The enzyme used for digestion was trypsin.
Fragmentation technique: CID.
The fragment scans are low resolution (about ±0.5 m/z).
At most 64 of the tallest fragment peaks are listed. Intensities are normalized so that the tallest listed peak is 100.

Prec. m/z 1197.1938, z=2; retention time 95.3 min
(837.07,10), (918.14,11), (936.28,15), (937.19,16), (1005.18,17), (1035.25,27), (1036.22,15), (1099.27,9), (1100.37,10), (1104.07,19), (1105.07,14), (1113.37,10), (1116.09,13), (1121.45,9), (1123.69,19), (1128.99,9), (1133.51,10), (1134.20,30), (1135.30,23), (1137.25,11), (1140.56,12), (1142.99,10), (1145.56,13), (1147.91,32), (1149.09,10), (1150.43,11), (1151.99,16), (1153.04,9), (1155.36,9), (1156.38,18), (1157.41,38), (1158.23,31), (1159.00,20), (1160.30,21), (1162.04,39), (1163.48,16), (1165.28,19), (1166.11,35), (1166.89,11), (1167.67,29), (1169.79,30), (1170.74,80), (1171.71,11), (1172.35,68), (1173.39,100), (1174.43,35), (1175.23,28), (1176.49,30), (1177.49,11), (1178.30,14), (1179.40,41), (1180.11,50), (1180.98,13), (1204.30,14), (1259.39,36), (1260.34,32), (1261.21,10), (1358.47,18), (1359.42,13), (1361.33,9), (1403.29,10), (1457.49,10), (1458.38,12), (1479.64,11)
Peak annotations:
- y10, 1172.35
- y11, 1259.39
- y12, 1358.47
- y13, 1457.49
- y21++, 1147.91
- b8, 837.07
- b9, 936.28
- b10, 1035.25
- y10-NH3, 1155.36
- b9-H2O, 918.14
- b10 iso1, 1036.22
- y11 iso1, 1260.34
- y12 iso1, 1359.42
Suggested sequence: VPPTDVVEVVVSPPYVFLPLVK
Assignment confidence: 90%
Elemental formula: C117H185N23O30; Theoretical neutral mass: 2392.3658 Da; Matched intensity: 21%; Bond coverage: 6 of 21; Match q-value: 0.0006; Measured neutral mass: 2392.373 Da; Residues the ladder does not order: P2-E8, P13-K22